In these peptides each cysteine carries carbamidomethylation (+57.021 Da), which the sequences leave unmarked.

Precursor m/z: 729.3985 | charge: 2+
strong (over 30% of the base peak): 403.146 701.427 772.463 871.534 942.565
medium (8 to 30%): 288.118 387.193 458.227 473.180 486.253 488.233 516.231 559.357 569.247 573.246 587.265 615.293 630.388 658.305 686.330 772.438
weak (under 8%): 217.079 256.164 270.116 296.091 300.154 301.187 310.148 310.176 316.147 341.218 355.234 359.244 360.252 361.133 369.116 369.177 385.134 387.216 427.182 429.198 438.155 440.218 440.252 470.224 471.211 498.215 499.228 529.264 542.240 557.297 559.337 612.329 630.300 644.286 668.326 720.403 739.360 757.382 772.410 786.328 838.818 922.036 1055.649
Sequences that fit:
- AESDIAVAAASILAR (0.99)
Error: -4.2 ppm
Explained intensity: 73%
Backbone bonds with an ion: 9 of 14
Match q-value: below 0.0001
Protein: Ribonuclease (Amuc_0280, B2UMR6)
Residues the ladder does not order: A1-S3, S11-I12, L13-R15
Peak identities:
m/z 359.244: y3
m/z 559.357: y5
m/z 630.388: y6
m/z 701.427: y7
m/z 772.463: y8
m/z 871.534: y9
m/z 942.565: y10
m/z 1055.649: y11
m/z 288.118: b3
m/z 403.146: b4
m/z 516.231: b5
m/z 587.265: b6
m/z 686.330: b7
m/z 757.382: b8
m/z 385.134: b4-H2O
m/z 498.215: b5-H2O
m/z 569.247: b6-H2O
m/z 668.326: b7-H2O
m/z 739.360: b8-H2O
m/z 488.233: a5
m/z 720.403: p-H2O^2
m/z 217.079: internal-ES
m/z 300.154: internal-DIA
m/z 316.147: internal-SDI
m/z 355.234: internal-IAVA

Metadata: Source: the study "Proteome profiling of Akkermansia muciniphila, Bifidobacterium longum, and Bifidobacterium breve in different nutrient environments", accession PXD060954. This sample is of Akkermansia muciniphila ATCC BAA-835 origin. The sample: strain: ATCC BAA-835; treatment: monoculture; medium: BHI base medium; material: cell pellet; time: 24 h. Protease used: trypsin. Measurements were performed with timsTOF Pro as the instrument.